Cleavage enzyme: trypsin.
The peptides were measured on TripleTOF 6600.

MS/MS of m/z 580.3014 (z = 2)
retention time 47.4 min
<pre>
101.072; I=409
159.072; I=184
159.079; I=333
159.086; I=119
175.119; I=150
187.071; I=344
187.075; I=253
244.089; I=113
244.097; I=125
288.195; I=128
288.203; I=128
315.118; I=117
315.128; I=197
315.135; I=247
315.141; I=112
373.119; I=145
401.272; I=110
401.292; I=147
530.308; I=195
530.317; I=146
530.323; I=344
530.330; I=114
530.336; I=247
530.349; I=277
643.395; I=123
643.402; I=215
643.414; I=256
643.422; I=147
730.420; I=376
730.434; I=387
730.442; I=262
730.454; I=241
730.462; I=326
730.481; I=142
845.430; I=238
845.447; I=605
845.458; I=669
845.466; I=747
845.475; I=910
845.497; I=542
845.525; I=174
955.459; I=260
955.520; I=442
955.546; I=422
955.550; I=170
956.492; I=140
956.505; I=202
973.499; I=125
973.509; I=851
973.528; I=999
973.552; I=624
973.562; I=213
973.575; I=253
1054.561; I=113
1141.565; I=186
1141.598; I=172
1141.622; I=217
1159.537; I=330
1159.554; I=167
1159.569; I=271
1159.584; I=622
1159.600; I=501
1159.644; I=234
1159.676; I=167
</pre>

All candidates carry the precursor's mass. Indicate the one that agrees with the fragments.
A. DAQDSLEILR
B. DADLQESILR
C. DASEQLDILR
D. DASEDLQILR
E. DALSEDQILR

DAQDSLEILR, listed as A. Tally of matched b and y ions: 10 for A, 5 for B, 5 for C, 5 for D and 5 for E.

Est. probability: 99%
Ion assignments: 101.072: imm Q, 159.079: a(2), 175.119: y(1), 187.071: b(2), 288.203: y(2), 315.128: b(3), 401.292: y(3), 530.330: y(4), 643.414: y(5), 730.442: y(6), 845.475: y(7), 955.520: y(8)-H2O, 956.505: y(8)-NH3, 973.528: y(8), 1159.600: precursor